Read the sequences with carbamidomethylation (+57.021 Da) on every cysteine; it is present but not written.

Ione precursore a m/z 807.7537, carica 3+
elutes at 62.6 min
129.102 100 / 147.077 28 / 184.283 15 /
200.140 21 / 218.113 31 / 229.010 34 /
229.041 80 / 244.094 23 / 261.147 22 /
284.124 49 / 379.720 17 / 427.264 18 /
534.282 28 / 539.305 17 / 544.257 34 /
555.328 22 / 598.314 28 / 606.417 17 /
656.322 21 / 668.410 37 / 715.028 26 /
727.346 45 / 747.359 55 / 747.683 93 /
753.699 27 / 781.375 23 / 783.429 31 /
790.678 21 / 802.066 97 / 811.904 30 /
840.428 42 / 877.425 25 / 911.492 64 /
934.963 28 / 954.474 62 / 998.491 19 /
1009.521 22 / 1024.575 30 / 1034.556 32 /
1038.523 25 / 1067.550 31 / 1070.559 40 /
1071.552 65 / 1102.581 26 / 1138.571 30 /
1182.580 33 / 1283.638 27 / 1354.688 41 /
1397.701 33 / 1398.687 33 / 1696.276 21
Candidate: KANLQIDQINTDLNLERSHAQ (99%)
Modifications: none
Precursor mass error: -0.6 ppm
Backbone bonds with an ion: 16 of 20
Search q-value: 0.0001
Protein: Myosin-9 (MYH9, P35579)
Position in protein: 1754-1774
Organism: Homo sapiens
Peak identities: y1 = 147.077; b2 = 200.140; y2 = 218.113; int(DQ) = 244.094; b4 = 427.264; y9++ = 534.282; b5 = 555.328; y5 = 598.314; b6 = 668.410; y6 = 727.346; y13-NH3++ = 747.359; b7 = 783.429; precursor-NH3+++ = 802.066; y7 = 840.428; y15++ = 877.425; b8 = 911.492; y8 = 954.474; b9 = 1024.575; y9 = 1067.550; b19++ = 1102.581; y20-NH3++ = 1138.571; y10 = 1182.580; y11 = 1283.638; b12 = 1354.688; y12 = 1397.701

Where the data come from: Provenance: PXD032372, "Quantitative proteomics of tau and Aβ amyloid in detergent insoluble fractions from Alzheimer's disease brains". The sample was obtained from Homo sapiens. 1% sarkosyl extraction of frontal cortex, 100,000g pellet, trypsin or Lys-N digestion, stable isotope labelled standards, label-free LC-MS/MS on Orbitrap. The sample: material: frontal cortex; clinical group: Alzheimer's disease. Digestion was done with Lys-N. Recorded with HCD fragmentation (instrument: Orbitrap Eclipse).